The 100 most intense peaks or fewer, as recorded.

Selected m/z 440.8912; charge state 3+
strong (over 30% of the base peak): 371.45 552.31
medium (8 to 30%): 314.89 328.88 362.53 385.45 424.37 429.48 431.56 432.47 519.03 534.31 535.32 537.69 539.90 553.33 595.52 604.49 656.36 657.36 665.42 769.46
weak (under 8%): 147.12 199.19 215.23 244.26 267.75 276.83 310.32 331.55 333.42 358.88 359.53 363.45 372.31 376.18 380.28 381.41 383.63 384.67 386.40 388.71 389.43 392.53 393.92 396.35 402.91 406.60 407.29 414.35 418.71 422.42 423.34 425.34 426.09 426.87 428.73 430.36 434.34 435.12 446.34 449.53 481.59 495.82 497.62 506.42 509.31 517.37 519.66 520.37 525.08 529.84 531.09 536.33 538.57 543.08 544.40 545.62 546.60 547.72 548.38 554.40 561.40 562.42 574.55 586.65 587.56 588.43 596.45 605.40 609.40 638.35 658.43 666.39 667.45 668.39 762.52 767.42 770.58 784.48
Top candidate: LEHEFIQNYK [99%]
Error: +0.6 ppm; Share of listed intensity explained: 43%; Bond coverage: 9 of 9; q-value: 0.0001; Residues whose order the peaks leave open: none
Assignments: 147.12 y1, 310.32 y2, 328.88 b5++, 380.28 b3, 385.45 b6++, 424.37 y3, 425.34 y3 iso1, 509.31 b4, 534.31 y4-H2O, 535.32 y4-NH3, 536.33 y4-NH3 iso1, 539.90 y8++, 552.31 y4, 553.33 y4 iso1, 595.52 y9-H2O++, 604.49 y9++, 656.36 b5, 657.36 b5 iso1, 665.42 y5, 666.39 y5 iso1, 769.46 b6, 770.58 b6 iso1

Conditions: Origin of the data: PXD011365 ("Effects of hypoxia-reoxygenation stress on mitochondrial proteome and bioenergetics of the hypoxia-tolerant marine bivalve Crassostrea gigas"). The material is from Magallana gigas. Recorded for this sample: material: gill mitochondria; extract: phosphoprotein-enriched mitochondrial proteins. Enzyme: trypsin. Expect fragment mass errors of up to 0.5 m/z.